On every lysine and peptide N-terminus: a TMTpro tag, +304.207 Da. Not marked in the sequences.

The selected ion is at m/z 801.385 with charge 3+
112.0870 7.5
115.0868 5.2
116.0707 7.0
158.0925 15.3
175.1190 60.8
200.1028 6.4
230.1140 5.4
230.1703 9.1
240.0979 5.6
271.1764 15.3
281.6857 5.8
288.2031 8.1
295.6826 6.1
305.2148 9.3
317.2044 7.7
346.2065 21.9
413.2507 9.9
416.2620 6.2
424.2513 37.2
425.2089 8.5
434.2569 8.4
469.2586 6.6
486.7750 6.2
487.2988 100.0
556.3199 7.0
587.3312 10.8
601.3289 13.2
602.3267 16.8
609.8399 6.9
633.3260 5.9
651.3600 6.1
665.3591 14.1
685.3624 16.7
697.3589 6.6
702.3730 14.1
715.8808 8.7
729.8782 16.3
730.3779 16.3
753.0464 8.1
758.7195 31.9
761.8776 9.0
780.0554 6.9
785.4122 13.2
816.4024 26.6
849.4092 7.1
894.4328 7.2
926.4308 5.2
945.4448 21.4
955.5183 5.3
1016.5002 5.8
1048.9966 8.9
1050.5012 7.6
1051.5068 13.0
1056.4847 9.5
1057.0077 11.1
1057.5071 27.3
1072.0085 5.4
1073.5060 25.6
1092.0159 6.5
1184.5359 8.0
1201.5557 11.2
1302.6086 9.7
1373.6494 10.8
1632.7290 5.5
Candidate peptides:
* EREM(ox)VATQQEM(ox)MDAQLR [60%]
* EREM(ox)VATQQEMM(ox)DAQLR [35%]
Protein: NADH dehydrogenase [ubiquinone] 1 beta subcomplex subunit 7 (NDUFB7, P17568); Organism: Homo sapiens; Neutral mass: 2401.133 Da
Annotation, taking the likeliest candidate:
487.2988  y4
175.1190  y1
816.4024  y7-CH4SO
1073.5060  y9-CH4SO
945.4448  y8-CH4SO
602.3267  y5
271.1764  y2-NH3
158.0925  y1-NH3
702.3730  b3-NH3
1201.5557  y10-CH4SO
1373.6494  y12-CH4SO
1302.6086  y11-CH4SO
305.2148  intact tag
761.8776  b10++
425.2089  b4-NH3++
434.2569  b1
288.2031  y2
112.0870  immonium R-NH3
849.4092  b4-NH3
780.0554  precursor-CH4SO+++
697.3589  b9++
416.2620  y3
295.6826  b2++
633.3260  b8++

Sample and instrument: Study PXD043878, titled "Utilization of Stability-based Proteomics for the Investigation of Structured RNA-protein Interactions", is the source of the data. Organism(s): Homo sapiens. Recorded for this sample: strain: LNCaP; material: nuclear lysate. Protease for the digest: trypsin. Precursors were fragmented using HCD; instrument: Orbitrap Exploris 480.